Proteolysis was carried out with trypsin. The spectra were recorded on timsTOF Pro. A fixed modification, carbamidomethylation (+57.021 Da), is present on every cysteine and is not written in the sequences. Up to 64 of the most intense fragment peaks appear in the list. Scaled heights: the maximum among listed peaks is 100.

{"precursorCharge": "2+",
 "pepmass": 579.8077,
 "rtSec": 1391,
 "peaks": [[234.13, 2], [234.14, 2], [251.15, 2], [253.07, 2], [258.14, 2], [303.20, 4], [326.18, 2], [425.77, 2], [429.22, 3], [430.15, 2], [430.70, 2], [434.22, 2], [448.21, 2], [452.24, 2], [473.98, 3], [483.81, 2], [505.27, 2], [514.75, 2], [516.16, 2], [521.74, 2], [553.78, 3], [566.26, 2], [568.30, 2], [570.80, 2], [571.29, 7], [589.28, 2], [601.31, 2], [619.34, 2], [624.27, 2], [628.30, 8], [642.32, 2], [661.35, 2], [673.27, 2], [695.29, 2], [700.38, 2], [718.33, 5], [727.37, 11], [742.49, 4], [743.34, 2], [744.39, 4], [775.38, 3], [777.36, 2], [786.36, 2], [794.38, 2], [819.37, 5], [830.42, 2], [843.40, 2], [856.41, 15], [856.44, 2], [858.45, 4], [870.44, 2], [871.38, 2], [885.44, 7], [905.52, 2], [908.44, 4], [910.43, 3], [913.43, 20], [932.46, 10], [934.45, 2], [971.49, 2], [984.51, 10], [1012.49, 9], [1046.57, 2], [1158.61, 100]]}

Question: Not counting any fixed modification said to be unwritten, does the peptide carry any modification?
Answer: No, none.

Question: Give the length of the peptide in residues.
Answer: Its length is 10 residues.

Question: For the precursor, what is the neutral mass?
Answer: 1157.601 Da, calculated as (m/z − 1.00728) × 2.

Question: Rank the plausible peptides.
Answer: NLRDEVEGVK
How sure: near certain

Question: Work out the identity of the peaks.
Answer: y3 at 303.20; y7 at 775.38; b5 at 628.30; b6 at 727.37; b7 at 856.41; b8 at 913.43; b9 at 1012.49; b8-18(2+) at 448.21; a8 at 885.44; a9 at 984.51; parent-18(2+) at 570.80; parent-17(2+) at 571.29; parent at 1158.61